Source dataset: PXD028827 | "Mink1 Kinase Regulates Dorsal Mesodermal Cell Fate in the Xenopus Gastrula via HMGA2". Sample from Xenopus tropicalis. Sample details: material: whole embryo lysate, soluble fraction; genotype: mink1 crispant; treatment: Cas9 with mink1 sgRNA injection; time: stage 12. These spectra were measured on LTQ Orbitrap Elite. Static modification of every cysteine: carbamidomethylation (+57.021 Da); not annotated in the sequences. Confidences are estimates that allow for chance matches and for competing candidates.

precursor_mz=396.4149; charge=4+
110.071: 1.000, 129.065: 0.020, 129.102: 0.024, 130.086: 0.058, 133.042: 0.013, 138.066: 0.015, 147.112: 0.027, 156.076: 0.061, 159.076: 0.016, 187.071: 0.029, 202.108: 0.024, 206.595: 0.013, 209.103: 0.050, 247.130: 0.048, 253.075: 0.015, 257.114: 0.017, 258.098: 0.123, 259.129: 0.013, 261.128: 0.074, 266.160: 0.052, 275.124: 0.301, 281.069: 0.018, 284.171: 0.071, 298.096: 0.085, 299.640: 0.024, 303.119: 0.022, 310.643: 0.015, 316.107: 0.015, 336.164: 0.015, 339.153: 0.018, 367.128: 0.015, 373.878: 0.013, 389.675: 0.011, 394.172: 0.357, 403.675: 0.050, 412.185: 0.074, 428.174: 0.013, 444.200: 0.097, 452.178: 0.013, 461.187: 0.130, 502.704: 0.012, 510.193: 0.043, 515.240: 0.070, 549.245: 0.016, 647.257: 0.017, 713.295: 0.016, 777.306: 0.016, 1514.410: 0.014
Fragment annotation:
- 110.071: imm(H)
- 394.172: b3-H2O
- 275.124: b2
- 461.187: b8²⁺
- 444.200: y3
- 298.096: internal CH
- 412.185: b3
- 284.171: y2
- 515.240: y4
- 130.086: y1-NH3
- 266.160: y2-H2O
- 403.675: b7²⁺
- 209.103: internal HA
- 247.130: a2
- 187.071: internal GE
- 147.112: y1
- 129.102: y1-H2O
- 129.065: internal AG
- 339.153: b6²⁺
- 257.114: b2-H2O
- 777.306: y6
- 713.295: y6-CH4SO
- 549.245: b4
- 159.076: internal GE-CO
- 310.643: b5²⁺
- 138.066: b2²⁺
- 133.042: imm(C(cam))
- 206.595: b3²⁺
- 452.178: b8-H2O²⁺
Leading candidate: HHHHAGEDM(ox)ACHK 99%
PTMs: oxidation on M9
Monoisotopic mass: 1581.6314 Da
Backbone bonds with an ion: 11 of 12